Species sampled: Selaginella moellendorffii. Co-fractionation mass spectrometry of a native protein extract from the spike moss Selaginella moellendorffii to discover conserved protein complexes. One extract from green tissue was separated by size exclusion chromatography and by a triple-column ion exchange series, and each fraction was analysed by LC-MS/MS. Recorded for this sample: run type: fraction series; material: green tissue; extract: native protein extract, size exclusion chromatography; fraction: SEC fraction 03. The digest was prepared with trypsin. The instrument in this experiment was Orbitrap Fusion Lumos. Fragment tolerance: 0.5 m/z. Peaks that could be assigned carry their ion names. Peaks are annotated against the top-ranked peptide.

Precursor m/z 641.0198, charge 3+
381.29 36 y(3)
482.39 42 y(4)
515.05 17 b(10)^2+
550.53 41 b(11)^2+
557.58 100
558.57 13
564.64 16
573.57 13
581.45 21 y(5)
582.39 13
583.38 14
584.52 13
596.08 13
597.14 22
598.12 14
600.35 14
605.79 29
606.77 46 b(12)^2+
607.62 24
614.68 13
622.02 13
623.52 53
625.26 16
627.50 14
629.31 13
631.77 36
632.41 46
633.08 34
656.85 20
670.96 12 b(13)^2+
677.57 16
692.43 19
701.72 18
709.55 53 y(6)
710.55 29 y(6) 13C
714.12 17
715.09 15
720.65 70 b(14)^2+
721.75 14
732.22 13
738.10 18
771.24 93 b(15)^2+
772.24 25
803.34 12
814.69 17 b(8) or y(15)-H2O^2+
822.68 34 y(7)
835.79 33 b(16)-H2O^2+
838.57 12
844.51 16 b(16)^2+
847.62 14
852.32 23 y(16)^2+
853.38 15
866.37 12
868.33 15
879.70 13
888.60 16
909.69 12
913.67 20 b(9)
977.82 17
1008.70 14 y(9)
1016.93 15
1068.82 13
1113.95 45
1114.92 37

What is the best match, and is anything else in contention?
AFGLKPEAVDALQVTFSK
ID confidence: near certain, 99%